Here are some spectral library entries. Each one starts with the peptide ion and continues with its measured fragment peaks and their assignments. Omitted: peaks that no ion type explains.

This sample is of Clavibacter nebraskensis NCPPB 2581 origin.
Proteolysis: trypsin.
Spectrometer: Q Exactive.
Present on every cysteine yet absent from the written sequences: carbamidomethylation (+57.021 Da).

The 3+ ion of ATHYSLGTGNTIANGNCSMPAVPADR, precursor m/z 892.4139
268.17 1 internal PAV
310.15 2 b3
363.20 3 y7²⁺
441.21 3 y4-NH3
458.24 57 y4
473.22 2 b4
543.26 10 b11-H2O²⁺
552.26 5 b11²⁺
557.30 5 y5
560.25 3 b5
628.34 5 y6
655.32 5 b6-H2O
673.33 5 b6
725.39 100 y7
730.35 5 b7
813.38 3 b8-H2O
831.40 7 b8
856.43 16 y8
870.41 3 b9-H2O
888.42 5 b9
943.47 30 y9
1002.46 18 b10
1085.50 26 b11-H2O
1103.50 46 b11
1198.58 22 b12-H2O
1216.59 16 b12
1270.59 7 b13-NH3
1274.55 28 y12
1287.63 26 b13
1371.57 10 y13-NH3
1401.67 6 b14
1459.63 58 y14
Reliability: 99%

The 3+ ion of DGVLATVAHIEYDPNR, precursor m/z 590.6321
173.05 3 b2
175.12 2 y1
185.13 1 internal LA
209.10 2 internal AH
244.13 4 a3
251.15 1 internal HI
268.16 1 internal LAT-H2O
272.12 14 b3
286.17 1 internal LAT
322.19 1 internal AHI
369.19 2 y3-NH3
386.21 79 y3
522.25 15 y8²⁺
557.77 10 y9²⁺
607.30 5 y10²⁺
664.30 16 y5
693.34 27 y12²⁺
749.89 36 y13²⁺
793.34 73 y6
906.43 100 y7
1043.49 77 y8
1114.53 93 y9
Reliability: 99%

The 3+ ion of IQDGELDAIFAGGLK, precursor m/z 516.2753
120.08 2 imm. F
229.12 1 internal LD
242.15 2 b2
260.20 2 y2
300.15 2 internal GEL
302.10 4 internal DGE
317.22 2 y3
333.16 3 internal FAGG
357.18 2 b3
374.24 12 y4
415.18 5 internal DGEL
430.16 3 internal QDGE
445.28 19 y5
525.23 4 b5-H2O
543.24 13 b5
592.35 100 y6
656.33 3 b6
705.43 29 y7
753.34 3 b7-H2O
771.35 18 b7
776.46 15 y8
825.37 3 b8-NH3
842.39 10 b8
891.49 13 y9
Reliability: 99%

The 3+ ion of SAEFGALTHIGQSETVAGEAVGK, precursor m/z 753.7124
159.08 4 b2
204.13 3 y2
288.12 8 b3
303.20 3 y3
352.20 3 internal LTH
374.24 5 y4
503.28 2 y5
560.30 19 y6
631.34 35 y7
730.41 17 y8
732.88 2 y15-H2O²⁺
741.88 21 y15²⁺
756.36 4 b15-H2O²⁺
783.40 3 y16-H2O²⁺
792.41 16 y16²⁺
831.46 29 y9
848.94 11 y17²⁺
884.46 8 y18²⁺
912.97 63 y19²⁺
960.49 10 y10
977.50 13 y20-H2O²⁺
986.51 70 y20²⁺
1027.52 9 b10
1042.03 13 y21-H2O²⁺
1047.53 27 y11
1084.54 4 b11
1175.59 7 y12
1212.59 5 b12
1214.60 10 y13-H2O
1232.61 100 y13
1345.69 45 y14
Reliability: 99%